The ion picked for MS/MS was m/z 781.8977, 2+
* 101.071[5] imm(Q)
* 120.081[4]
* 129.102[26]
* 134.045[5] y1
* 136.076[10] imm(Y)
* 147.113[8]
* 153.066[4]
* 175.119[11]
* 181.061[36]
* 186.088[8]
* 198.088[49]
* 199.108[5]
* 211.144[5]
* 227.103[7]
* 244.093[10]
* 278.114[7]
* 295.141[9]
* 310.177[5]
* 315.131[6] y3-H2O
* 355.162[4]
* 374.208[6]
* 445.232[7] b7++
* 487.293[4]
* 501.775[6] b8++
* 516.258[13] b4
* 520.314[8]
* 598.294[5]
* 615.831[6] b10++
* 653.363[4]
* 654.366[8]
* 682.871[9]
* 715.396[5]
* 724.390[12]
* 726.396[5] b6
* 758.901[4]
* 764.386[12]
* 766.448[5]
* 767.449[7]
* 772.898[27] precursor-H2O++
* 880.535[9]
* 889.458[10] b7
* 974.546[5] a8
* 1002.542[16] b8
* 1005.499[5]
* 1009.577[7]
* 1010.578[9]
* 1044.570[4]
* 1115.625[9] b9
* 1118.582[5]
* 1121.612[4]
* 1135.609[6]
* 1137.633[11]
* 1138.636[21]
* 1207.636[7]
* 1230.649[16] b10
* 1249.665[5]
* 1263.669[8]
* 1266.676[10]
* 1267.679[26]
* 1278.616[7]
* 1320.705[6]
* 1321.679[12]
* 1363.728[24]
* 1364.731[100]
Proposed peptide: KYSHPLYLLN(+0.98)QAD
Probability: 99%
Runners-up: none in contention
PTMs: deamidation on N10 | Formula: C72H107N17O22

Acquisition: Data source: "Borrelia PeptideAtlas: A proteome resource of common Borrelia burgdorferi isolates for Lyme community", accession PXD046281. Sample: Borreliella burgdorferi. Recorded for this sample: run type: fraction series; strain: B31-5A4; extract: total proteome, high pH reversed-phase fractionation; fraction: fraction 5.